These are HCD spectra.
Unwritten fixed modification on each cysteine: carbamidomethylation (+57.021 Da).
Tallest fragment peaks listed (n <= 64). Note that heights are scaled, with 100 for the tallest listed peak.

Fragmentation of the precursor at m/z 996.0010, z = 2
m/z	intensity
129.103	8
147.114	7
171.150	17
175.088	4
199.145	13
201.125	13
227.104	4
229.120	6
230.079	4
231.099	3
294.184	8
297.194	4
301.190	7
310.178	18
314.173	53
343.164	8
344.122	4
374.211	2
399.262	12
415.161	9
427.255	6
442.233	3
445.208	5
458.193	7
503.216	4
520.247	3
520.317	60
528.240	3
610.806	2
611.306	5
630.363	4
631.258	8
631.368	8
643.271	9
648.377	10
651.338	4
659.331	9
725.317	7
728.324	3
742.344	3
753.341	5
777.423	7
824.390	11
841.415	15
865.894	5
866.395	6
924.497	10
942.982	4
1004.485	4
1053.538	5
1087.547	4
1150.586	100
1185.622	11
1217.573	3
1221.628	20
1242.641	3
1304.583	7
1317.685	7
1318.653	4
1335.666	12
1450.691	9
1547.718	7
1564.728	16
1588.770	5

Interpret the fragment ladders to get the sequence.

With a charge of 2+, the precursor at m/z 996.0010 amounts to 1989.987 Da as a neutral molecule.

y series | from C-terminus | start H2O + H+ (19.018):
y1 147.114: +128.096 = K
y2 310.178: +163.064 = Y
y4 520.317: +210.139 = a mass that would fit L/I + P
y5 648.377: +128.060 = Q
y6 777.423: +129.046 = E
y7 924.497: +147.074 = F
y8 1053.538: +129.041 = E
y9 1150.586: +97.048 = P
y10 1221.628: +71.042 = A
y11 1335.666: +114.038 = N
y12 1450.691: +115.025 = D
y13 1564.728: +114.037 = N
Last y ion to whole peptide (MH+): 426.27 = residues not identified by this step

b series read N-terminus first; origin at a proton (1.007):
b2 199.145: +198.138 = a gap consistent with V + V
b3 314.173: +115.028 = D
b4 427.255: +113.082 = L/I
b 841.415: +414.160 = residues not identified by this step

Combined: (198.138 Da)DLNDNAPEFEQ(210.139 Da)YK. These steps give only the mass of each gap. Any L could be I.

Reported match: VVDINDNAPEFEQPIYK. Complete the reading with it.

VV weighs 198.137, for the gap of 198.138.
PI weighs 210.137, for the gap of 210.139.
Total: 1989.968 Da calculated, 1989.987 Da from the precursor.

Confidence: 99%
Matched peaks: 1150.586 y9 | 520.317 y4 | 314.173 b3 | 1221.628 y10 | 310.178 y2 | 171.150 a2 | 1564.728 y13 | 841.415 b8 | 201.125 DI-CO internal | 199.145 b2 | 1335.666 y11 | 399.262 a4 | 824.390 b8-NH3 | 924.497 y7 | 648.377 y5 | 1450.691 y12 | 415.161 NDNA internal | 659.331 y11-H2O^2 | 129.103 y1-H2O | 343.164 DIN internal | 777.423 y6 | 147.114 y1 | 458.193 DIND internal | 1547.718 y13-NH3 | 427.255 b4 | 229.120 DI internal | 1053.538 y8 | 445.208 APEF internal | 611.306 y10^2 | 753.341 b7-NH3 | 503.216 PEFE internal | 1318.653 y11-NH3 | 344.122 NDN internal | 230.079 ND internal | 227.104 PE internal | 442.233 VDIN internal | 374.211 PIY internal